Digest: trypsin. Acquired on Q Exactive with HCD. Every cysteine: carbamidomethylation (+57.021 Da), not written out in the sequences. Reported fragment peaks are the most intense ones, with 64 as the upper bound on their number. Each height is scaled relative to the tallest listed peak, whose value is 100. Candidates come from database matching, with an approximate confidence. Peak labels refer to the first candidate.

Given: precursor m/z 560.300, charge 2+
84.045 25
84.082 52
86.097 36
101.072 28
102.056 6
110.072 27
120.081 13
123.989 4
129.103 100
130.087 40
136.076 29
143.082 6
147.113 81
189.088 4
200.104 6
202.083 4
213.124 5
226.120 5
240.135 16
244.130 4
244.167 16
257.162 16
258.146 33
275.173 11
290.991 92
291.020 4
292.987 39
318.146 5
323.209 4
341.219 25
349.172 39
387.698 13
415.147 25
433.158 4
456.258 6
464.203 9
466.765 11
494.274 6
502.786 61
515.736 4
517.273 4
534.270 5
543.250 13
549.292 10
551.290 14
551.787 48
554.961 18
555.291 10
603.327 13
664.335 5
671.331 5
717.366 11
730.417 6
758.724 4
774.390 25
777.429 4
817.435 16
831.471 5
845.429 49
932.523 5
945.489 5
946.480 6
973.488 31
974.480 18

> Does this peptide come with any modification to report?
The answer is no.

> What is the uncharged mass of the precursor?
1118.585 Da. Working: subtract the proton mass 1.00728 from the m/z, then multiply by 2.

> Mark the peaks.
147.113 (y1 +K), 275.173 (y2 +Q), 517.273 (y5 +NGA), 664.335 (y6 +F), 777.429 (y7 +L), 502.786 (y9²⁺ +RA), 456.258 (b4), 603.327 (b5 +F), 717.366 (b6 +N), 774.390 (b7 +G), 387.698 (b7²⁺), 845.429 (b8 +A), 973.488 (b9 +Q), 129.103 (y1-H2O), 130.087 (y1-NH3), 257.162 (y2-H2O), 258.146 (y2-NH3), 494.274 (y9-NH3²⁺), 817.435 (a8), 945.489 (a9), 551.290 (parent-H2O²⁺), 551.787 (parent-NH3²⁺), 200.104 (internal-AQ), 84.045 (immonium Q-NH3), 84.082 (immonium K-NH3), 86.097 (immonium L/I), 101.072 (immonium Q), 120.081 (immonium F)

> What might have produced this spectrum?
DRALFNGAQK
Posterior probability: 99%